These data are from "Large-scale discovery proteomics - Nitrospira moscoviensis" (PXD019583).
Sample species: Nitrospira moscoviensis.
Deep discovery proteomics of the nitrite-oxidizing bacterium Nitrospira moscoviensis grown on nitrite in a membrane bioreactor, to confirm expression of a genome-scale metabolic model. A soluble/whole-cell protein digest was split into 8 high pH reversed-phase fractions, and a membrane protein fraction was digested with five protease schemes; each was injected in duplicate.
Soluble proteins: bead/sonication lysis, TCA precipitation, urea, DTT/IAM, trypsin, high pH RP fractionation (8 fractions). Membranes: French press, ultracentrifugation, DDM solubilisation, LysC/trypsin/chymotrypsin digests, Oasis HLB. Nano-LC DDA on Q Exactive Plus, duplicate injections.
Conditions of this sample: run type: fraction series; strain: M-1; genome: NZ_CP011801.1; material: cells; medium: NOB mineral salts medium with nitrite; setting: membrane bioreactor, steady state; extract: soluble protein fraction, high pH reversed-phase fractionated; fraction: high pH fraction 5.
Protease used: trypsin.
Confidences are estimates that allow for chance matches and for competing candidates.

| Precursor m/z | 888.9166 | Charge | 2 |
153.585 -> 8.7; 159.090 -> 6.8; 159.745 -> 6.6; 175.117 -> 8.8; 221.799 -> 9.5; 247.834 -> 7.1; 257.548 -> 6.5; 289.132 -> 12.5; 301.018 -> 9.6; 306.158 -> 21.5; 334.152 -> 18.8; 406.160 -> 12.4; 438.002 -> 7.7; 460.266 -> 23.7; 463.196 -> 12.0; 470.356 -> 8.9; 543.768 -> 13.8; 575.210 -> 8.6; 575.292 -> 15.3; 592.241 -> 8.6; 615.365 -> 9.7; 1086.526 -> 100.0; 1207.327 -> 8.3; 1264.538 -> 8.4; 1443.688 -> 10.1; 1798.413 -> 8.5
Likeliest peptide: WFEEVPGKNDDVWR (prob. 99%)
PTMs: none
Chemical formula: C82H113N21O24
Calculated monoisotopic mass: 1775.8267 Da
Intensity explained: 68%
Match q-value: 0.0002
From protein: Uncharacterized protein (NITMOv2_4591, A0A0K2GJ39)
Species: Nitrospira moscoviensis
Neutral mass: 1775.819 Da
Residues the ladder does not order: W1-F2, P6-D10, V12-W13
Matched peaks:
159.090 imm W
175.117 y1
306.158 a2
334.152 b2
406.160 internal-FEE
460.266 y3
463.196 b3
543.768 y9++
575.292 y4
592.241 b4
1086.526 y9
1443.688 y12